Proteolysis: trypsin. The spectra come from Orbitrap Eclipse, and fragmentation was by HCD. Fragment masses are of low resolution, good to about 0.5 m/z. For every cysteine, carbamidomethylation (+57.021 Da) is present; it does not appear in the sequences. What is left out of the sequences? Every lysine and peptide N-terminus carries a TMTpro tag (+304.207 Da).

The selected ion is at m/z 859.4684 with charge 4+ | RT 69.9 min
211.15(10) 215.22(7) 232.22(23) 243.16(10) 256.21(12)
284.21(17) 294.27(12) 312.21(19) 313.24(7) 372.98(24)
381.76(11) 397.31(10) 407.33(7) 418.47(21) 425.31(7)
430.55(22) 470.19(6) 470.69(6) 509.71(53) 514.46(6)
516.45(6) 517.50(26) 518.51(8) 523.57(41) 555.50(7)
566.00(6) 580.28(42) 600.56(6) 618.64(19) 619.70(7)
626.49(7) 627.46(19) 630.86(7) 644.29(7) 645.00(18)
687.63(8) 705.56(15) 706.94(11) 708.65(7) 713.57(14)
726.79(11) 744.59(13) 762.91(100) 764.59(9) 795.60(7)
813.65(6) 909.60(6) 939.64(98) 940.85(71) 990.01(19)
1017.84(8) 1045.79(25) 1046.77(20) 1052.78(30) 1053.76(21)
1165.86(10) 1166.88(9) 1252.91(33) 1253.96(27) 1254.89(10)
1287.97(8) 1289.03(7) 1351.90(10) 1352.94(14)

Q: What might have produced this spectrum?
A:
1) LVTSGPWLEVAPITLSDVSIIPESAHADGR (prob. 0.99)

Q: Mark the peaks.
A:
y2-NH3	215.22
y2	232.22
y4 or b1	418.47
y9++	470.69
b2	517.50
b2 M+1	518.51
b7++	523.57
y5	555.50
b8++	580.28
b3-H2O	600.56
b3	618.64
b3 M+1	619.70
y6	626.49
b4-H2O	687.63
b4	705.56
y7	713.57
b5-H2O	744.59
b5	762.91
y9	939.64
y19++	990.01
a7	1017.84
b7	1045.79
b7 M+1	1046.77
y10	1052.78
y10 M+1	1053.76
y11	1165.86
y12	1252.91
y12 M+1	1253.96
b9	1287.97
y13	1351.90
b23-H2O++	1352.94

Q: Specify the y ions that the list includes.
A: y2, y5, y6, y7, y9, y10, y11, y12, y13 and y19.

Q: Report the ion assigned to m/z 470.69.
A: m/z 470.69 is labelled y9++, which refers to the last 9 residues (PESAHADGR), charge 2+.